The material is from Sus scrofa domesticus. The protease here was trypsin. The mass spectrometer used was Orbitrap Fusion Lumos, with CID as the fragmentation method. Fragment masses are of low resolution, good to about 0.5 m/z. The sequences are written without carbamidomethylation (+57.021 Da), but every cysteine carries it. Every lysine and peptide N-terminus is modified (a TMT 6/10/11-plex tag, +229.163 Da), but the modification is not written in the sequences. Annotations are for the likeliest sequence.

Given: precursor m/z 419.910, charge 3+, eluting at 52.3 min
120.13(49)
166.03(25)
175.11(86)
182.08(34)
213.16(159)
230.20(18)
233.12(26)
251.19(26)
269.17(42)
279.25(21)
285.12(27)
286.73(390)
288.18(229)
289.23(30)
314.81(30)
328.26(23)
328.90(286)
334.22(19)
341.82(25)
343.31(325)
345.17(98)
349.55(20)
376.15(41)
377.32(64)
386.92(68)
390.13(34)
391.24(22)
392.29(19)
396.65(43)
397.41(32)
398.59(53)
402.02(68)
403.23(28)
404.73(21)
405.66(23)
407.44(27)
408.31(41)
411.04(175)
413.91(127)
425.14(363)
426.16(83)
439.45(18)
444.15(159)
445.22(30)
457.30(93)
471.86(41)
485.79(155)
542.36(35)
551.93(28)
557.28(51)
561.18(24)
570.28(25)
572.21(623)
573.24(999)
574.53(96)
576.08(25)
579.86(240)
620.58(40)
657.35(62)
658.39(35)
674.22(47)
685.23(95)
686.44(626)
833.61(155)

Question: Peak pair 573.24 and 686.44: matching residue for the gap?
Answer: The match is leucine or isoleucine (L/I): gap 113.20, residue mass 113.08.

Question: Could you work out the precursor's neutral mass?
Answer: 1256.708 Da, from (m/z − 1.00728) × 3.

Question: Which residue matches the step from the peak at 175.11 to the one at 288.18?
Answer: Gap 113.07: leucine or isoleucine (L/I), residue mass 113.08.

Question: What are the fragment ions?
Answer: y1 +R (175.11), y2 +L (288.18), y3 +H (425.14), y3++ (213.16), y4 +F (572.21), y4++ (286.73), y5 +I (685.23), y5++ (343.31), y7++ +VE (457.30), b1 +D (345.17), b2 +V (444.15), b3 +E (573.24), b4 +I (686.44), b5 +F (833.61), b6++ +H (485.79), b7++ +L (542.36), precursor-H2O+++ (413.91), imm. F (120.13), b2 13C (445.22)

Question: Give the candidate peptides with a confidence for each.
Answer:
1) DVEIFHLR (99%)

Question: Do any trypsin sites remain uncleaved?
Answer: Count: 0.

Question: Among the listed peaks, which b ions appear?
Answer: b1, b2, b3, b4, b5, b6 and b7.